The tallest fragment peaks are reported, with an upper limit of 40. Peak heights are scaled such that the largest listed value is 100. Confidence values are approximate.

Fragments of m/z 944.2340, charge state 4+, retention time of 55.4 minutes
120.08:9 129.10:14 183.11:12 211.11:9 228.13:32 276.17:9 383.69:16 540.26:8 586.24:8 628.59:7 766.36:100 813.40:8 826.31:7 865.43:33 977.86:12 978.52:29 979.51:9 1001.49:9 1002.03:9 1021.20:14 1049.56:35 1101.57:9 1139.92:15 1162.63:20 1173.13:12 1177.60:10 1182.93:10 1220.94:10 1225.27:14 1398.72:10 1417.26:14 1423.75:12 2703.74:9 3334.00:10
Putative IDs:
- INEDNQEVNINFKTLSSEFKNFLALVPEEYTK	0.90
Mods: none; Calculated mass: 3772.8836 Da; Precursor mass error: +6.2 ppm; Bonds covered: 14 of 31; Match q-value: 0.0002; Species: Cellulophaga lytica; Order taken from the database: Q6-E7, V8-L15, S16-K20, N21-F22, P27-E28, E29-K32
Explained peaks:
120.08,Imm-F
129.10,y1-H2O
211.11,b2-NH3
228.13,b2
276.17,internal FK
383.69,y6 2+
540.26,y4
586.24,b5
766.36,y6
826.31,b7-NH3
865.43,y7
977.86,y25 3+
978.52,y8
1001.49,y17 2+
1049.56,y9
1101.57,y28 3+
1139.92,y29 3+
1162.63,y10
1182.93,y30 3+
1220.94,y31 3+
1423.75,y12

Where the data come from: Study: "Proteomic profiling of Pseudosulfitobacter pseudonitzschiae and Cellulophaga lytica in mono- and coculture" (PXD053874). Organisms in this study: Cellulophaga lytica and Pseudosulfitobacter pseudonitzschiae. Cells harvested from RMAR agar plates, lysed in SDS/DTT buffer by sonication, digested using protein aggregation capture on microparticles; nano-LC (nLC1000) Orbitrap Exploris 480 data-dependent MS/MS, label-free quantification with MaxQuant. The sample: material: cells from agar colonies; medium: RMAR agar (1.2% agar). The protein sample was treated with trypsin for digestion. Spectra were acquired by HCD fragmentation; the instrument was Orbitrap Exploris 480.